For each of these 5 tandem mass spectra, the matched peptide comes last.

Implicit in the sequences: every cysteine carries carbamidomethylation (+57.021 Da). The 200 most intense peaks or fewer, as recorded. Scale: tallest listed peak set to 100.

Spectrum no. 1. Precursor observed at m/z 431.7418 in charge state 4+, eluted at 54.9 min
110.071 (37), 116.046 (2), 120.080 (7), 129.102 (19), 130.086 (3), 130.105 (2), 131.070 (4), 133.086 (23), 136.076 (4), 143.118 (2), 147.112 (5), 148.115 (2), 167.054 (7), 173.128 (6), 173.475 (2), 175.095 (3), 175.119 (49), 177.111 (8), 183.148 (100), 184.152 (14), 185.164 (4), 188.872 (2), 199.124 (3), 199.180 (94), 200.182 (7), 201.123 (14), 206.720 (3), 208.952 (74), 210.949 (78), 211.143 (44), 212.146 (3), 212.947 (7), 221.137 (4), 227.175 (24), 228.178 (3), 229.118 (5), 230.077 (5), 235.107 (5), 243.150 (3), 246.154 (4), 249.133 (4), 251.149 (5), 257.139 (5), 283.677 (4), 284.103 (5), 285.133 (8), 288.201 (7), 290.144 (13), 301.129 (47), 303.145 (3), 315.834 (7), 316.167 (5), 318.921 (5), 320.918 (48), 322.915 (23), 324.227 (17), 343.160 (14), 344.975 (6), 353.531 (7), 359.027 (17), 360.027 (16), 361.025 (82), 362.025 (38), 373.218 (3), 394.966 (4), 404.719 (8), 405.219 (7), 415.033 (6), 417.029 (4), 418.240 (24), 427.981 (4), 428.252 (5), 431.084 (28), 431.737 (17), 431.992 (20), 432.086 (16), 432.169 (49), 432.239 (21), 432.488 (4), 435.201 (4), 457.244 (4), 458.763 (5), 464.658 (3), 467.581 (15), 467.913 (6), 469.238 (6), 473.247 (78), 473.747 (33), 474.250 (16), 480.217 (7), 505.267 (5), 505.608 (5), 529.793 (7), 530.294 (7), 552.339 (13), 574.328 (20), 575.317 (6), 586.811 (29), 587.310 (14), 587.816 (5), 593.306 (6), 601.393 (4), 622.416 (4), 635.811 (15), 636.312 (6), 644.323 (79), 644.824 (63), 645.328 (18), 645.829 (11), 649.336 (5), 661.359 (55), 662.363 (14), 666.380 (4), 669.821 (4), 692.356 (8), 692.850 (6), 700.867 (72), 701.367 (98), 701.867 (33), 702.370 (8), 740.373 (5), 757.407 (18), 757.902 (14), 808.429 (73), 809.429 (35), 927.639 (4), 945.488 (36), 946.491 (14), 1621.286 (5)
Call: PLLLDNIHFSGVKDR
How sure: confident, 99%
Not ruled out: nothing close
Backbone bonds with an ion: 12 of 14
Annotation:
110.071,Imm-H
120.080,Imm-F
175.119,y1
183.148,a2
184.152,a2 13C
199.180,int(LL-CO)
200.182,int(LL-CO) 13C
201.123,int(LD-CO)
211.143,b2
212.146,b2 13C
227.175,int(LL)
228.178,int(LL) 13C
229.118,int(LD)
230.077,int(DN)
235.107,int(FS)
251.149,int(IH)
257.139,int(HF-CO)
285.133,int(HF)
290.144,y2
315.834,y8³⁺
316.167,y8³⁺ 13C
324.227,b3
343.160,int(LDN)
353.531,y9³⁺
404.719,y7²⁺
405.219,y7²⁺ 13C
418.240,y3
458.763,b8²⁺
467.581,y12³⁺
467.913,y12³⁺ 13C
473.247,y8²⁺
473.747,y8²⁺ 13C
474.250,y8²⁺ 13C2
480.217,int(DNIH)
529.793,y9²⁺
530.294,y9²⁺ 13C
552.339,b5
574.328,y5
575.317,precursor³⁺
586.811,y10²⁺
587.310,y10²⁺ 13C
587.816,y10²⁺ 13C2
635.811,y11-NH3²⁺
636.312,y11-NH3²⁺ 13C
644.323,y11²⁺
644.824,y11²⁺ 13C
645.328,y11²⁺ 13C2
645.829,y11²⁺ 13C3
661.359,y6
662.363,y6 13C
666.380,b6
692.356,y12-NH3²⁺
700.867,y12²⁺
701.367,y12²⁺ 13C
701.867,y12²⁺ 13C2
702.370,y12²⁺ 13C3
757.407,y13²⁺
757.902,y13²⁺ 13C
808.429,y7
809.429,y7 13C
945.488,y8
946.491,y8 13C

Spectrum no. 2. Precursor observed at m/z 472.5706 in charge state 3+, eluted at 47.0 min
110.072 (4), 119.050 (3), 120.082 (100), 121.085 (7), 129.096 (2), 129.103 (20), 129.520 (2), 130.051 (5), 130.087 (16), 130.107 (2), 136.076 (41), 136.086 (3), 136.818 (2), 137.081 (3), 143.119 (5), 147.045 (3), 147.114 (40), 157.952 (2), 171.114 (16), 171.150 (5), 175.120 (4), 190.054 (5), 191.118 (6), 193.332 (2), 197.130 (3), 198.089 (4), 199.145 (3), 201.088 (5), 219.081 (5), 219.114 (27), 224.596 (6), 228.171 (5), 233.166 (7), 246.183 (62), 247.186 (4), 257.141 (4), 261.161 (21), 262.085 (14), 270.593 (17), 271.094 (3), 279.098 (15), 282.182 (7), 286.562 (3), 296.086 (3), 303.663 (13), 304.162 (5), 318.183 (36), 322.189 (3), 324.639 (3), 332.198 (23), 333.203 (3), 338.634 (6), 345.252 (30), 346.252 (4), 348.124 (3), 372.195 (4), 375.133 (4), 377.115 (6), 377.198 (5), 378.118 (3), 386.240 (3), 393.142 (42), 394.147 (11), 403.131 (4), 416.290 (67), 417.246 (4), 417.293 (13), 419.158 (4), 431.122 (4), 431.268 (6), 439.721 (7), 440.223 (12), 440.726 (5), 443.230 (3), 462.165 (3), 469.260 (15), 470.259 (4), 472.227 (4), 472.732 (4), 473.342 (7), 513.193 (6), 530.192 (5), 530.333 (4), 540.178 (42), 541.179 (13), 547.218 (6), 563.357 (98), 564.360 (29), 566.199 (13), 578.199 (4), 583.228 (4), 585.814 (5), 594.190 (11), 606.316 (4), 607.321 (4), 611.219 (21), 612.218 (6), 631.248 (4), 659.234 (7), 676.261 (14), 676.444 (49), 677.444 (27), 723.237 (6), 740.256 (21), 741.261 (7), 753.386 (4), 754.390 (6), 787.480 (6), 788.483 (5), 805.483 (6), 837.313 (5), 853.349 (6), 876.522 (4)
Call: YDNM[+15.9949]AELFAVVK
How sure: confident, 99%
Not ruled out: nothing close
Backbone bonds with an ion: 10 of 11
Annotation:
120.082,Imm-F
121.085,Imm-F 13C
129.103,y1-H2O
130.087,y1-NH3
136.076,Imm-Y
137.081,Imm-Y 13C
143.119,int(AV-CO)
147.114,y1
171.114,int(AV)
171.150,int(VV-CO)
191.118,int(FA-CO)
199.145,int(VV)
201.088,int(AE)
219.081,int(M[+15.9949]A)
219.114,int(FA)
228.171,y2-H2O
233.166,int(LF-CO)
246.183,y2
247.186,y2 13C
261.161,int(LF)
262.085,int(NM[+15.9949])
279.098,b2
282.182,y5²⁺
318.183,int(FAV)
332.198,int(LFA)
333.203,int(LFA) 13C
345.252,y3
346.252,y3 13C
348.124,int(M[+15.9949]AE)
375.133,b3-H2O
377.115,int(DNM[+15.9949])
378.118,int(DNM[+15.9949]) 13C
393.142,b3
394.147,b3 13C
416.290,y4
417.293,y4 13C
431.268,int(LFAV)
462.165,int(NM[+15.9949]AE)
540.178,b4
541.179,b4 13C
547.218,b5-CH4SO
563.357,y5
564.360,y5 13C
594.190,b5-NH3
611.219,b5
612.218,b5 13C
676.261,b6-CH4SO
676.444,y6
677.444,y6 13C
723.237,b6-NH3
740.256,b6
741.261,b6 13C
787.480,y7-H2O
788.483,y7-H2O 13C
805.483,y7
853.349,b7
876.522,y8

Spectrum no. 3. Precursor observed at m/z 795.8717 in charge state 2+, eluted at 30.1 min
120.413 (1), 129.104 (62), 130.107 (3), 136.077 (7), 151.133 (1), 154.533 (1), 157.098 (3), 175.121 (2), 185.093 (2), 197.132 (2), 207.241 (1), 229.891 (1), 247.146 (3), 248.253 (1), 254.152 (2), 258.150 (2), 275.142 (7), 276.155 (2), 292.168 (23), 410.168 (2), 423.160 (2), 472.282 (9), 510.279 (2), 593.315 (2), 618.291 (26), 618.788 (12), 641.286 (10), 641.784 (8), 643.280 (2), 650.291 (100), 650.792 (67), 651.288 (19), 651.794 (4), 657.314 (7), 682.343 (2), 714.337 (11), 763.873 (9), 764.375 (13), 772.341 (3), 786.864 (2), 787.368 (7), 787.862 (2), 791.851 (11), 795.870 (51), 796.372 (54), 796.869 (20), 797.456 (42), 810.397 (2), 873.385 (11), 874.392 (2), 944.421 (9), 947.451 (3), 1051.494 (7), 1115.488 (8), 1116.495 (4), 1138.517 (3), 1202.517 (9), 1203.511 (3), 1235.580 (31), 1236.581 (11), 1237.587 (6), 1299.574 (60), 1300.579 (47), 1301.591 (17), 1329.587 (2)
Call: YKPSGNATDM[+15.9949]STFR
How sure: confident, 99%
Not ruled out: nothing close
Backbone bonds with an ion: 9 of 13
Annotation:
136.077,Imm-Y
157.098,int(PS-CO)
175.121,y1
185.093,int(PS)
275.142,b2-NH3
292.168,b2
618.291,y12-CH4SO²⁺
618.788,y12-CH4SO²⁺ 13C
641.286,y12-H2O²⁺
641.784,y12-H2O²⁺ 13C
650.291,y12²⁺
650.792,y12²⁺ 13C
651.288,y12²⁺ 13C2
651.794,y12²⁺ 13C3
657.314,y5
682.343,y13-CH4SO²⁺
714.337,y13²⁺
763.873,precursor-CH4SO²⁺
764.375,precursor-CH4SO²⁺ 13C
772.341,y6
786.864,precursor-H2O²⁺
795.870,precursor²⁺
796.372,precursor²⁺ 13C
796.869,precursor²⁺ 13C2
873.385,y7
874.392,y7 13C
944.421,y8
1051.494,y10-CH4SO
1115.488,y10
1116.495,y10 13C
1138.517,y11-CH4SO
1202.517,y11
1203.511,y11 13C
1235.580,y12-CH4SO
1236.581,y12-CH4SO 13C
1237.587,y12-CH4SO 13C2
1299.574,y12
1300.579,y12 13C
1301.591,y12 13C2

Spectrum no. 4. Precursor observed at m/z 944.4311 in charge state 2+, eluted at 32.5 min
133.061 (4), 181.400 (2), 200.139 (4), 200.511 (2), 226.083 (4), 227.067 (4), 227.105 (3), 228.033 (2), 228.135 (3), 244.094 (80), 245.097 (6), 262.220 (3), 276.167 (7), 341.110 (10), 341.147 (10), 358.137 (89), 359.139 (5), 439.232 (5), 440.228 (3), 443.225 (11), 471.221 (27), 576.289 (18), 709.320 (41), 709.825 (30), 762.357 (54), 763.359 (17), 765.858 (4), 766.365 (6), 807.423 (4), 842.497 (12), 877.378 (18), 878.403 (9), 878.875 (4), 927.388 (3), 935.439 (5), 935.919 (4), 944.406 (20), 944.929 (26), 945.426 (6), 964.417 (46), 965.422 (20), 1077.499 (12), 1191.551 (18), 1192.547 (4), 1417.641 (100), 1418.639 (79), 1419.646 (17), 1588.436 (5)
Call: DQNLPENISN[+0.9840]GEHYTR
How sure: confident, 99%
Not ruled out: nothing close
Backbone bonds with an ion: 11 of 15
Annotation:
200.139,int(NL-CO)
226.083,b2-H2O
227.067,b2-NH3
227.105,int(PE)
228.135,int(NL)
244.094,b2
245.097,b2 13C
276.167,y2
341.110,b3-NH3
341.147,int(PEN)
358.137,b3
359.139,b3 13C
439.232,y3
443.225,a4
471.221,b4
576.289,y4
709.320,y12²⁺
709.825,y12²⁺ 13C
762.357,y6
763.359,y6 13C
765.858,y13²⁺
766.365,y13²⁺ 13C
877.378,y7
878.403,y15-NH3²⁺
935.919,precursor-NH3²⁺
964.417,y8
965.422,y8 13C
1077.499,y9
1191.551,y10
1192.547,y10 13C
1417.641,y12
1418.639,y12 13C
1419.646,y12 13C2

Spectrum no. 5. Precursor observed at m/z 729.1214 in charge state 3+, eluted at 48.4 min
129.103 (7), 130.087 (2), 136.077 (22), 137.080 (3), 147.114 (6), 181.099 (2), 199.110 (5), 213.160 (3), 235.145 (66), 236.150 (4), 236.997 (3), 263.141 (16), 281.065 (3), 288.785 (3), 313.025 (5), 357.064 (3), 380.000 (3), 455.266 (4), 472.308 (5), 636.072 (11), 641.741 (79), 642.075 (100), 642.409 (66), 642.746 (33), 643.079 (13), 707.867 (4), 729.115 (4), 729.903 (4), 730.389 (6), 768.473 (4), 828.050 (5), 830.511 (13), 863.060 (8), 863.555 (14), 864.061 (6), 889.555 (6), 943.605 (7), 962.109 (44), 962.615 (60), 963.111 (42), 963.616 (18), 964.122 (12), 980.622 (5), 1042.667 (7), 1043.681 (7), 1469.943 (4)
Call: YVPTAGKLTVIVLEAKNLKK
How sure: probable, 90%
Not ruled out: nothing close
Backbone bonds with an ion: 6 of 19
Annotation:
129.103,y1-H2O
130.087,y1-NH3
136.077,Imm-Y
137.080,Imm-Y 13C
147.114,y1
181.099,int(PT-H2O)
199.110,int(PT)
213.160,int(VI)
235.145,a2
236.150,a2 13C
263.141,b2
455.266,int(PTAGK)
472.308,y8²⁺
641.741,y18³⁺
642.075,y18³⁺ 13C
642.409,y18³⁺ 13C2
642.746,y18³⁺ 13C3
830.511,y7
863.060,y16²⁺
863.555,y16²⁺ 13C
864.061,y16²⁺ 13C2
943.605,y8
962.109,y18²⁺
962.615,y18²⁺ 13C
963.111,y18²⁺ 13C2
963.616,y18²⁺ 13C3
1042.667,y9

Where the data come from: The material is from Homo sapiens. enzyme=trypsin. The experiment used HCD for fragmentation.